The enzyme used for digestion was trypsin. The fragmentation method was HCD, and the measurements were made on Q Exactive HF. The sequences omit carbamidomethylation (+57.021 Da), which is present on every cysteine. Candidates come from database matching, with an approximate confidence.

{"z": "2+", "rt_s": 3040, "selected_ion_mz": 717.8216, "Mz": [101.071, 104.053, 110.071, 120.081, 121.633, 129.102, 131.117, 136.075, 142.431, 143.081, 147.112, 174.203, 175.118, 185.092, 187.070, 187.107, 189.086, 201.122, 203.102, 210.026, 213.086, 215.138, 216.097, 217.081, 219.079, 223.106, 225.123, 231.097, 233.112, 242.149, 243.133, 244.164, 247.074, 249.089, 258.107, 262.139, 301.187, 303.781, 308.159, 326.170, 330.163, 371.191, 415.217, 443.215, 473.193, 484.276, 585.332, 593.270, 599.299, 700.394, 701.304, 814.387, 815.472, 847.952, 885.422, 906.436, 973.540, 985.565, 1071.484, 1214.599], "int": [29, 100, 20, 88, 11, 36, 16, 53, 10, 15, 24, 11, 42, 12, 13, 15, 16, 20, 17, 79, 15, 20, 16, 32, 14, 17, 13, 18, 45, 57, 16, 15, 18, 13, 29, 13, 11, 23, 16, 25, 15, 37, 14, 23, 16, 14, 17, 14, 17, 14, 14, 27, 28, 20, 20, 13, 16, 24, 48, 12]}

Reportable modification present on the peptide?
No, nothing to report.

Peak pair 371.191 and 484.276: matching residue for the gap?
Gap of 113.085 observed, consistent with residue mass 113.084 for leucine or isoleucine (L/I).

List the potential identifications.
* LQELDSQAADMVD (0.99)

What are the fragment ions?
233.11 is y2, 242.15 is b2, 371.19 is b3, 484.28 is b4, 599.30 is b5, 814.39 is b7, 885.42 is b8, 1071.48 is b10, 225.12 is b2-NH3, 258.11 is int. AAD, 101.07 is imm Q, 104.05 is imm M

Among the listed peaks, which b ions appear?
b2, b3, b4, b5, b7, b8 and b10.

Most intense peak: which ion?
At m/z 104.053: imm M, corresponding to the immonium ion of methionine.